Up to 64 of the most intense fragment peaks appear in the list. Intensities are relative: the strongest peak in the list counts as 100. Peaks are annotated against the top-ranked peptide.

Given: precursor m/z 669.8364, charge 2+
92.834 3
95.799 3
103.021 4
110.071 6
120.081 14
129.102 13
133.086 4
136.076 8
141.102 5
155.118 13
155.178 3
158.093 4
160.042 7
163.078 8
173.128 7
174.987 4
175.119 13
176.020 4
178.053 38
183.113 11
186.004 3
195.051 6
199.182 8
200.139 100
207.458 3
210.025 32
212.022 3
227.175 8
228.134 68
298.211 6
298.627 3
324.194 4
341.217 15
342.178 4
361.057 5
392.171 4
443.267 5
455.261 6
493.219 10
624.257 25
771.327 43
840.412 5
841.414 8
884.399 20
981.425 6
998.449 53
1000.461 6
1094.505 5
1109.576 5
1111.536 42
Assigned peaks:
120.081: imm F
158.093: y1-17
175.119: y1
199.182: II-28 internal
200.139: a2
227.175: II internal
228.134: b2
324.194: b3-17
341.217: b3
392.171: y3
455.261: b4
493.219: y4
624.257: y5
771.327: y6
981.425: y8-17
998.449: y8
1094.505: y9-17
1111.536: y9
Match: NIINLFMTC[Carbamidomethyl]GR
Probability correct: 99%
Also possible: none
Mods: carbamidomethylation on C9
Cleavages seen: 8 of 10
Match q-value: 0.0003

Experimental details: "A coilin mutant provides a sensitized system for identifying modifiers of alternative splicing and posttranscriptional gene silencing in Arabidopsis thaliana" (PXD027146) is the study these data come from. The sample was prepared from Arabidopsis thaliana. Enzymatic digestion was performed using trypsin. Instrument: Q Exactive (fragmentation by HCD).